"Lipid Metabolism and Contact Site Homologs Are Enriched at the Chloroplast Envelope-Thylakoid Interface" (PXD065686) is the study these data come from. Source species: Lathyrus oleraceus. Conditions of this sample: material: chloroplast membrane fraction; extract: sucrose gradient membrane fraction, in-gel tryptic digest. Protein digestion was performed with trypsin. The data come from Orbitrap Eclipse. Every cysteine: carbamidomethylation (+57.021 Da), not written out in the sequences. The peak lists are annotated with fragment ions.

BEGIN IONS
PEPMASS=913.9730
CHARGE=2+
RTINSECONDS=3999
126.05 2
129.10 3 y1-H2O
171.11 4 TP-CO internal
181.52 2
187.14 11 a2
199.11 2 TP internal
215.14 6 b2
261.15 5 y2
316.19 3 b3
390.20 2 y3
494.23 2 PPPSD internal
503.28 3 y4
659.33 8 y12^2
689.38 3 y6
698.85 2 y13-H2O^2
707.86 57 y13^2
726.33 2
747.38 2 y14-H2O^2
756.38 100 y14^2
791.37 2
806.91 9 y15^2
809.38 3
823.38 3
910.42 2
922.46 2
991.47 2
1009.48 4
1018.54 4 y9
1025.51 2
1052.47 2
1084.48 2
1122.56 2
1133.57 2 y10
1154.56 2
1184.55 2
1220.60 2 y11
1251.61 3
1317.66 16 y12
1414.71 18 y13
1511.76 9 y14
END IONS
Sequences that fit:
1. TITPPPSDTEVSVLENK (prob. 0.99)
Precursor error: +0.3 ppm; Explained intensity: 88%; Backbone bonds with an ion: 11 of 16; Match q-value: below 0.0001